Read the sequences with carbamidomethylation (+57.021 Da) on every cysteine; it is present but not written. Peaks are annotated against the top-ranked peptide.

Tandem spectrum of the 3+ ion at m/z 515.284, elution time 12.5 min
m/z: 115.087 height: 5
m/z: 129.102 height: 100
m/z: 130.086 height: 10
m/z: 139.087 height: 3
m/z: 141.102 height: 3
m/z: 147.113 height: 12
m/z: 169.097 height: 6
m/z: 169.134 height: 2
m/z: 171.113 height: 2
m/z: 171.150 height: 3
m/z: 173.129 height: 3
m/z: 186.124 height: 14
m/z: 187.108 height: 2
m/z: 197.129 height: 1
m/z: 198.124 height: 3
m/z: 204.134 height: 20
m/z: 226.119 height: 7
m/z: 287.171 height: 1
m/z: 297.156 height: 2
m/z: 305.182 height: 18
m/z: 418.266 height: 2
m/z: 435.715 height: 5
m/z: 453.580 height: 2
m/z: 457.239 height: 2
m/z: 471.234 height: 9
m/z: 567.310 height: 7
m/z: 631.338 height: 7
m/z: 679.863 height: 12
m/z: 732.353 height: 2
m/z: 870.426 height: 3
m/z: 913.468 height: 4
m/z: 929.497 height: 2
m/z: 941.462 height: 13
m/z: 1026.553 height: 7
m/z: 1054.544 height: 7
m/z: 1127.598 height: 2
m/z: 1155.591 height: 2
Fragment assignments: [(129.102, "y(1)-H2O"), (130.086, "y(1)-NH3"), (147.113, "y(1)"), (169.097, "b(2)-NH3"), (186.124, "b(2)"), (187.108, "y(2)-NH3"), (204.134, "y(2)"), (287.171, "y(3)-H2O"), (297.156, "int. PQA"), (305.182, "y(3)"), (418.266, "y(4)"), (453.580, "y(13)^3"), (567.310, "y(11)^2"), (631.338, "y(12)^2"), (679.863, "y(13)^2")]
Interpretation: GKPQAVRCSAAITGK [99%]
PTMs: only the fixed ones; Formula: C64H114N22O20S; Calculated monoisotopic mass: 1542.8300 Da; Intensity explained: 70%; Bond coverage: 7 of 14; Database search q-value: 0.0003; Organism: Mus musculus; Measured neutral mass: 1542.830 Da; Order taken from the database: G1-K2, A5-A11

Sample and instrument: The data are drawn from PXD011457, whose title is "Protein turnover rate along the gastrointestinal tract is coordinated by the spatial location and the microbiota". The sample was taken from Mus musculus. Conditions of this sample: treatment: germ-free. The peptides come from proteins digested with trypsin. Fragmented by HCD.